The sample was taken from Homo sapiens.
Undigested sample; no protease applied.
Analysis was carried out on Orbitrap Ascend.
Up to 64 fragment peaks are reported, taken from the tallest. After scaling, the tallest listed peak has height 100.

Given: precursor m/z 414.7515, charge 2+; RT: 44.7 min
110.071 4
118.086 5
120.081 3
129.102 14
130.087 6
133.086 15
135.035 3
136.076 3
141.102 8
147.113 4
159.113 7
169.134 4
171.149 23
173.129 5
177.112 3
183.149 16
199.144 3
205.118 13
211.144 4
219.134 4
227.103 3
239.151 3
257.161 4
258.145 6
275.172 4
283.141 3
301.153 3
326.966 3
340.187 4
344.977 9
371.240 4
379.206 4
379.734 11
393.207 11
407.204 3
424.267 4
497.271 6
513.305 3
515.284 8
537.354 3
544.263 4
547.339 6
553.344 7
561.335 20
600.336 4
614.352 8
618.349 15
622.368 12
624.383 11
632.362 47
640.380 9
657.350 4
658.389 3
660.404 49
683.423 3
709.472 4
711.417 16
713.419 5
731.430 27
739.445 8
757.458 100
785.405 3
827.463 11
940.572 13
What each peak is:
y1 +V 118.086
y2 +S 205.118
y5 +RLS 561.335
y6 +V 660.404
y7 +P 757.458
b4 424.267
b5 +L 537.354
b6 +S 624.383
b7 +S 711.417
y7-H2O 739.445
a2 141.102
a7 683.423
int PVRLS 553.344
int PVRLSS 640.380
Proposed sequence: APVRLSSV (confident)
Modified residues: none; Elemental formula: C36H65N11O11; Monoisotopic mass: 827.4865 Da; Matched intensity: 40%; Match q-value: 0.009; Species: Homo sapiens; Precursor neutral mass: 827.488 Da